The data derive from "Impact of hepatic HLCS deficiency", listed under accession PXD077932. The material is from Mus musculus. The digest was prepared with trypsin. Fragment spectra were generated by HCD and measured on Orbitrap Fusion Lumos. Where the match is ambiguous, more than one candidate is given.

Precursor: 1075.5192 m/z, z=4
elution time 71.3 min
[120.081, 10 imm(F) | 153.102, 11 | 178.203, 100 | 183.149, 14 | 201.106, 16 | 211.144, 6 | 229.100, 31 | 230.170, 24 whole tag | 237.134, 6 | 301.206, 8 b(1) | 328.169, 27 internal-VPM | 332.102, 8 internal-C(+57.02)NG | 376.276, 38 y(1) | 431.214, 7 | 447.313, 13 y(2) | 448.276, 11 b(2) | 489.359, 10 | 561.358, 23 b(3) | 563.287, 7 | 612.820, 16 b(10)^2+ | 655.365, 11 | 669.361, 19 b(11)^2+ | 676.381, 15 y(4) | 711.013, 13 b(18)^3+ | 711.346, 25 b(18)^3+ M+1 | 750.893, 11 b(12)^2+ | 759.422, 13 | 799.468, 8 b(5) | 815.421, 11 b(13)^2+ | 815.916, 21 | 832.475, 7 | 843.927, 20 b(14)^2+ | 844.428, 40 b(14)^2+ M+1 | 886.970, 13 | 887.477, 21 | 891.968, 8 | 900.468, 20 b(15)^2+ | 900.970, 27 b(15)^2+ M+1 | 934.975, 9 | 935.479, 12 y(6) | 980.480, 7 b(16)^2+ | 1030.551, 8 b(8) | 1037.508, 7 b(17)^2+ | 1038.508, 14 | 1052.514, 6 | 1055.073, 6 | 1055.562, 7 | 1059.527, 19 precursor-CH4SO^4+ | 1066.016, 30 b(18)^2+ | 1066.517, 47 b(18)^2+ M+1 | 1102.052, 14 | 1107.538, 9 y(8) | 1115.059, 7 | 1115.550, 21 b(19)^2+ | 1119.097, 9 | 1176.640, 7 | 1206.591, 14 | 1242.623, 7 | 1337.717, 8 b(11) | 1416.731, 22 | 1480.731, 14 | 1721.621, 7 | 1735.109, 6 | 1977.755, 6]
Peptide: (+229.16)-AFITHSGSHGIYEGIC(+57.02)NGVPMVMM(+15.99)PLFGDQMDNAK(+229.16)
Estimated confidence: 0.35
Next best: (+229.16)-AFITHSGSHGIYEGIC(+57.02)NGVPMVM(+15.99)MPLFGDQMDNAK(+229.16), probability 0.30; (+229.16)-AFITHSGSHGIYEGIC(+57.02)NGVPM(+15.99)VMMPLFGDQMDNAK(+229.16), probability 0.30
Positional isomers that this scan does not fully resolve.
Observed mass: 4298.048 Da